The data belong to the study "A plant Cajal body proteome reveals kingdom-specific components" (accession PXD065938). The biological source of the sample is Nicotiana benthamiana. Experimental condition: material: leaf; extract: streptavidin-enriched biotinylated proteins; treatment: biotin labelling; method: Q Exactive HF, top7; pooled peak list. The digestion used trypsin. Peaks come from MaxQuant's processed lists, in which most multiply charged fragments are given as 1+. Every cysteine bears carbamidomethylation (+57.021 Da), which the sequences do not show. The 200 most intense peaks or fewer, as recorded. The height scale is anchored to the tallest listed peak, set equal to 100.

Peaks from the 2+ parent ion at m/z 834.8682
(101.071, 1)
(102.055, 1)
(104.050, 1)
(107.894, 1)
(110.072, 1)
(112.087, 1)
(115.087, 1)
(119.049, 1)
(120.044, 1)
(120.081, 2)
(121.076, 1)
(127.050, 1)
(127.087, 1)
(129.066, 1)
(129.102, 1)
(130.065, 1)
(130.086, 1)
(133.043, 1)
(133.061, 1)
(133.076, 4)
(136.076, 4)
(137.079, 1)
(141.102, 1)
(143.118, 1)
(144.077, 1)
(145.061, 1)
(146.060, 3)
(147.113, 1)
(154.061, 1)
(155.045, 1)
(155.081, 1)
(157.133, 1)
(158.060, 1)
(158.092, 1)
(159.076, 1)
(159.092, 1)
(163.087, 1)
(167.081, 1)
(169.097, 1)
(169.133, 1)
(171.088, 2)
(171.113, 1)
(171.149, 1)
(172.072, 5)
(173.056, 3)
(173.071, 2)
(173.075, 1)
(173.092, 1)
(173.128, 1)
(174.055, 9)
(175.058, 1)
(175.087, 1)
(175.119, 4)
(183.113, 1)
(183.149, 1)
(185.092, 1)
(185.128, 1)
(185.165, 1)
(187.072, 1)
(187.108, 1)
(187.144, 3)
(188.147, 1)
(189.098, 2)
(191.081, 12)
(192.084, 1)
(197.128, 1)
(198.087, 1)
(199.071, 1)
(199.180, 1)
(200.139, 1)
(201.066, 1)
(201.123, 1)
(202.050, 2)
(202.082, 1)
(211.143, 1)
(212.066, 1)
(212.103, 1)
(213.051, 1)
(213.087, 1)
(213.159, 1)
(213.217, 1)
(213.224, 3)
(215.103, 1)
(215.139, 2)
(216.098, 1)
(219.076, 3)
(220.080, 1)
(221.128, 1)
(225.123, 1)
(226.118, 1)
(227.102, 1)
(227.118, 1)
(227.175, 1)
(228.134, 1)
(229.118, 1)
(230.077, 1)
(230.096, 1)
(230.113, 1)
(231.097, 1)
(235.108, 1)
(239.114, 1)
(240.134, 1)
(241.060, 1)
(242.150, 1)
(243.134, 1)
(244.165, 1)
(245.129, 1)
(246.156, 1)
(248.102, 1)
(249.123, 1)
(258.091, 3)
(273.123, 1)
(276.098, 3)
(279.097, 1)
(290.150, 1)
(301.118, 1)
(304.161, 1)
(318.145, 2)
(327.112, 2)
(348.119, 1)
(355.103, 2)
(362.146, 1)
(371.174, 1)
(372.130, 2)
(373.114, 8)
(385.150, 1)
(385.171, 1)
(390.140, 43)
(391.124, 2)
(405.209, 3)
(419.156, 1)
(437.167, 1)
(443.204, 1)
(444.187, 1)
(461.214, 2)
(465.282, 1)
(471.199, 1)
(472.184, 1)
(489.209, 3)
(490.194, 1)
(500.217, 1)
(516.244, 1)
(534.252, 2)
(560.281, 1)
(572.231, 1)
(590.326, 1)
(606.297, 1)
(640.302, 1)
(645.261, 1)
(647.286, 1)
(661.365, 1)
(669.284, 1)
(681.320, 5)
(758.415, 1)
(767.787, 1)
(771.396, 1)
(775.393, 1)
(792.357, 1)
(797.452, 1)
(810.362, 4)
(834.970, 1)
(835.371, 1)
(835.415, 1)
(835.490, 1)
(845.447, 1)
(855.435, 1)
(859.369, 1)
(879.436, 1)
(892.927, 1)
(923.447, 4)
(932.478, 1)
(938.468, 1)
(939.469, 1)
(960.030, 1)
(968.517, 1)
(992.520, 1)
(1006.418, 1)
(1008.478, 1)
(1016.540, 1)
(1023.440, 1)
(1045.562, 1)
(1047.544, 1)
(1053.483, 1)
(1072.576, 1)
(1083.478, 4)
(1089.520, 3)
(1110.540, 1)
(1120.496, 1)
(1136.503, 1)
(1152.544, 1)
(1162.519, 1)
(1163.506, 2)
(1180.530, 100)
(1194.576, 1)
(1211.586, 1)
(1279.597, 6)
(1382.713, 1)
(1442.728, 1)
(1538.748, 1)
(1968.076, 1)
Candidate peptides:
  NGW[Dioxidation]VPCLEFETER [90%]
Precursor error: -1.9 ppm; Intensity explained: 65%; Bond coverage: 11 of 12; Precursor neutral mass: 1667.722 Da
Fragment assignments: y1 at 175.119; y2 at 304.161; y3 at 405.209; y4 at 534.252; y5 at 681.320; y6 at 810.362; y7 at 923.447; y8 at 1083.478; y9 at 1180.530; y10 at 1279.597; y10(2+) at 640.302; b2 at 172.072; b3 at 390.140; b4 at 489.209; b7 at 859.369; y1-NH3 at 158.092; y4-H2O at 516.244; y6-H2O at 792.357; y9-H2O at 1162.519; y9-NH3 at 1163.506; b2-H2O at 154.061; b2-NH3 at 155.045; b3-H2O at 372.130; b3-NH3 at 373.114; b4-H2O at 471.199; b4-NH3 at 472.184; a2 at 144.077; a3 at 362.146; a4 at 461.214; int VP-CO at 169.133; int VP at 197.128; int ET-H2O at 213.087; int LE-CO at 215.139; int LE-H2O at 225.123; int PC-CO at 230.096; int ET at 231.097; int LE at 243.134; int GW[Dioxidation]-CO at 248.102; int PC at 258.091; int GW[Dioxidation] at 276.098; int W[Dioxidation]V-CO at 290.150; int W[Dioxidation]V at 318.145; int PCL at 371.174; int PCLE at 500.217; int PCLEF at 647.286; immonium E at 102.055; immonium R-NH3 at 112.087; immonium F at 120.081; immonium C(cam) at 133.043; immonium W at 159.092; b2+i at 173.075